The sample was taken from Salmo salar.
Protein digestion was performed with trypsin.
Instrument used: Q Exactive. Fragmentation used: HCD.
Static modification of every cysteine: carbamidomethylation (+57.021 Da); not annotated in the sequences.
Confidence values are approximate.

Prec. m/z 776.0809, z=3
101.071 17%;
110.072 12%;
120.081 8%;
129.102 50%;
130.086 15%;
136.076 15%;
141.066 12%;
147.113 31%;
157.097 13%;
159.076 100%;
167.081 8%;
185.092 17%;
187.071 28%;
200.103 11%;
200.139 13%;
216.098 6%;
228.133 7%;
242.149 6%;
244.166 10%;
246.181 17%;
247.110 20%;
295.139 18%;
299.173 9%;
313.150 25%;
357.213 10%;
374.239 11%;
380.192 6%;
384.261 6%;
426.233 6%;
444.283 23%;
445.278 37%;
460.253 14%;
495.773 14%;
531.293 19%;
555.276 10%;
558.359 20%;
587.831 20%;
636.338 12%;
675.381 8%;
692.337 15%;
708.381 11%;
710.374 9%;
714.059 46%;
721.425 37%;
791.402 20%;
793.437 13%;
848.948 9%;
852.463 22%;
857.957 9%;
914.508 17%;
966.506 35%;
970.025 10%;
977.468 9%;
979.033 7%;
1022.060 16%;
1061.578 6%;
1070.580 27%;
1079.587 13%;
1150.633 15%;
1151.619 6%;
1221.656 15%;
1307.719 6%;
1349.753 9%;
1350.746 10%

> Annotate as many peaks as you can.
147.11 -> y1 | 246.18 -> y2 | 374.24 -> y3 | 445.28 -> y4 | 558.36 -> y5 | 721.43 -> y6 | 852.46 -> y7 | 966.51 -> y8 | 1079.59 -> y9 | 1150.63 -> y10 | 1221.66 -> y11 | 1349.75 -> y12 | 675.38 -> y12 2+ | 793.44 -> y14 2+ | 857.96 -> y15 2+ | 914.51 -> y16 2+ | 1022.06 -> y18 2+ | 1070.58 -> y19 2+ | 714.06 -> y19 3+ | 187.07 -> b2 | 977.47 -> b9 | 129.10 -> y1-H2O | 130.09 -> y1-NH3 | 357.21 -> y3-NH3 | 970.03 -> y17-NH3 2+ | 1061.58 -> y19-H2O 2+ | 159.08 -> a2 | 157.10 -> int. PS-CO | 167.08 -> int. PS-H2O | 185.09 -> int. PS | 200.10 -> int. AQ | 200.14 -> int. KA | 216.10 -> int. SQ | 228.13 -> int. LN | 242.15 -> int. QL | 295.14 -> int. PSQ-H2O | 299.17 -> int. ALN | 313.15 -> int. PSQ | 380.19 -> int. LEH | 384.26 -> int. KAAL | 426.23 -> int. PSQL | 555.28 -> int. PSQLE | 692.34 -> int. PSQLEH | 101.07 -> imm. Q | 110.07 -> imm. H | 136.08 -> imm. Y | 1350.75 -> y12 iso1

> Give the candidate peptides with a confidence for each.
#1 DAPSQLEHVKAALNMYIAQVK | almost certain, 99%